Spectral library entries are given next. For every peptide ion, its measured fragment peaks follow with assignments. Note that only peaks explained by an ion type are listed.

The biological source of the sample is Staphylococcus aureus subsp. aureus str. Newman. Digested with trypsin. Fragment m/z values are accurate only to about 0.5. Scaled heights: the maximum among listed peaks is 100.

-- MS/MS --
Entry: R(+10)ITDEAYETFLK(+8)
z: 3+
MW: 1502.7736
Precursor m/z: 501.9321
Ion m/z,Height,assignment
404.81,81,y6^2
430.39,47,b7^2
516.54,68,y4
545.29,25,b9^2
625.35,100,b5
645.58,78,y5
675.46,45,b11^2
696.50,94,b6
808.55,72,y6
1089.62,11,b9
Confidence in the match: 99%

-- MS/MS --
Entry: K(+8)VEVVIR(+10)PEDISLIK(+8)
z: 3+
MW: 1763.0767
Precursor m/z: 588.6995
Ion m/z,Height,assignment
347.21,7,b3-18
421.80,2,b7^2
446.24,2,b4-18
651.04,14,y11^2
700.66,19,y12^2
749.11,15,b13^2
765.07,100,y13^2
805.38,11,b14^2 or y14-18^2
814.40,61,y14^2
922.58,3,y8
Confidence in the match: 99%

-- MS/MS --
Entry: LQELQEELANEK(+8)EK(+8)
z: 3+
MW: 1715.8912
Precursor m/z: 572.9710
Ion m/z,Height,assignment
242.09,4,b2
535.28,3,y13^3
617.53,2,y10^2
673.89,11,y11^2
729.24,7,y12-18^2
738.46,100,y12^2
802.49,15,y13^2
Confidence in the match: 99%